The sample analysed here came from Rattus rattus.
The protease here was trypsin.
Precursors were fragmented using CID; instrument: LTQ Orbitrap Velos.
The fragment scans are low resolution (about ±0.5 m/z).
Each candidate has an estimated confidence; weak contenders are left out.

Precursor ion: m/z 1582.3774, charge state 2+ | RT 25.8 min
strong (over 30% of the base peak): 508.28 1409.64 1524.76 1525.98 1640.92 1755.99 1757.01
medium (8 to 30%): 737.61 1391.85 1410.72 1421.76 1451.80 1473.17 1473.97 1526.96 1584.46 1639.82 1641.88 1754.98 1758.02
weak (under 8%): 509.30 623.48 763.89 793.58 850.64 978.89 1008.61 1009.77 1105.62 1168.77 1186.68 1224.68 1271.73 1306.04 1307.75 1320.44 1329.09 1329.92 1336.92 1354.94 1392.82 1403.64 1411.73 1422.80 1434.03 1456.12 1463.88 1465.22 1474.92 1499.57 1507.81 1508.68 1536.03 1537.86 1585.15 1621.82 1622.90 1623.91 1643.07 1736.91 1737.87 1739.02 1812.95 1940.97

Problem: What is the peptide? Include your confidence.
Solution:
1. (+304.21)-K(+304.21)IQK(+304.21)DDDGQSESQAVNGK(+304.21) - near certain

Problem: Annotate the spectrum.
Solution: 508.28 (y2), 509.30 (y2 isotope), 737.61 (b1), 850.64 (b2), 1507.81 (b5-H2O), 1525.98 (b5), 1526.96 (b5 isotope), 1640.92 (b6), 1641.88 (b6 isotope), 1737.87 (b7-H2O), 1755.99 (b7), 1757.01 (b7 isotope), 1812.95 (b8), 1940.97 (b9)